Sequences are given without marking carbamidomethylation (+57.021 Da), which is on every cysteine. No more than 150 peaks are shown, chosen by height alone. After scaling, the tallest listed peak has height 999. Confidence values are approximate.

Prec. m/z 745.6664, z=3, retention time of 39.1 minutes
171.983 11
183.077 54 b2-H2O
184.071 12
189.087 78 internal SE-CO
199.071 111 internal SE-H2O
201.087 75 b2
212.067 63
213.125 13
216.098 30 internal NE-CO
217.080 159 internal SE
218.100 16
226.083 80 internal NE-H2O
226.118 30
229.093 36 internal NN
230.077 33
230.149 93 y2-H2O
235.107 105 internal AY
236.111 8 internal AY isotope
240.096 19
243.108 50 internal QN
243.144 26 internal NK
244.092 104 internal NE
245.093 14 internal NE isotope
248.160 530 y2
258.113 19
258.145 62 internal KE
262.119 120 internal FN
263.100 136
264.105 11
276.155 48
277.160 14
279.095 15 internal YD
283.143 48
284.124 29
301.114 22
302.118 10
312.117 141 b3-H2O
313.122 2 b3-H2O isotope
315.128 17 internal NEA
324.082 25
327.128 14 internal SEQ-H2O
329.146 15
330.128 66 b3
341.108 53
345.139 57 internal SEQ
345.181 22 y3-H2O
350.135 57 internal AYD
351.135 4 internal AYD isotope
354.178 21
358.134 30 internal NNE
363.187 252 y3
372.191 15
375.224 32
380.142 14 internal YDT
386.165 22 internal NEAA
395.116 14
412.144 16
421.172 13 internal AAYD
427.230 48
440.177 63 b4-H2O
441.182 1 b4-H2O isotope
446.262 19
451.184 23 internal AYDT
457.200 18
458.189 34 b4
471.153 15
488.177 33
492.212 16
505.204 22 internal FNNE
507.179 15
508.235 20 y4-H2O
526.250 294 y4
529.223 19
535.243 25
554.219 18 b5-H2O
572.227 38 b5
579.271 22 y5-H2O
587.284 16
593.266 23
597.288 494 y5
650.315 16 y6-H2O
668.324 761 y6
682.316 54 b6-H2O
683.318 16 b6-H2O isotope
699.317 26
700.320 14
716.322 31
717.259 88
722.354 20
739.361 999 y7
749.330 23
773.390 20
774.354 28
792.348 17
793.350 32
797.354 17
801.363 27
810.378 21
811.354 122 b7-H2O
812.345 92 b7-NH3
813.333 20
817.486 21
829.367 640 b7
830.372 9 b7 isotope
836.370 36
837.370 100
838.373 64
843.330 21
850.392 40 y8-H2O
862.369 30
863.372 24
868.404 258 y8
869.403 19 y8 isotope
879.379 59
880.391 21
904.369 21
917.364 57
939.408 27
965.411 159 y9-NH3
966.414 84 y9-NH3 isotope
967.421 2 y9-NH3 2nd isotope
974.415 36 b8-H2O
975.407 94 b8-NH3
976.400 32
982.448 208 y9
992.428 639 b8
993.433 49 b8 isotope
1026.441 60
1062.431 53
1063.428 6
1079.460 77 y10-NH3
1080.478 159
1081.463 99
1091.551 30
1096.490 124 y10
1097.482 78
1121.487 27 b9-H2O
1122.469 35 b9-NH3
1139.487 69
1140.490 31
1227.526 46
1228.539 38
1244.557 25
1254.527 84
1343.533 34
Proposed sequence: (ac)-ASEQNKEYFNNEAAAYDTK, probability 99%
Modifications: acetylation on the N-terminus
Monoisotopic mass: 2233.9764 Da
Mass error: +0.4 ppm
Matched intensity: 75%
Backbone bonds with an ion: 15 of 18
Neutral mass: 2233.977 Da

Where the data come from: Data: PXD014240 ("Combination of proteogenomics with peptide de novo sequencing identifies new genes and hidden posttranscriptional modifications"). The specimen is from Sordaria macrospora. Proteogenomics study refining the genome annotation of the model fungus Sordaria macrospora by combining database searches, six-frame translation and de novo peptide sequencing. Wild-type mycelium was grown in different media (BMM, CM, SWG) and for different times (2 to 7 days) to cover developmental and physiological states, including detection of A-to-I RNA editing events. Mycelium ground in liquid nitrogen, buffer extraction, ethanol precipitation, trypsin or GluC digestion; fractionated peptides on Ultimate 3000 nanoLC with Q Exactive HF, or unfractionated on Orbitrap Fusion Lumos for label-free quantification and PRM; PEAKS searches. Experimental condition: strain: R19027 (wild type); genotype: wild type; genome: PRJNA391581; material: mycelium; time: 7 days; medium: BMM liquid medium; method: trypsin digestion, pH 8. Enzymatic digestion was performed using trypsin.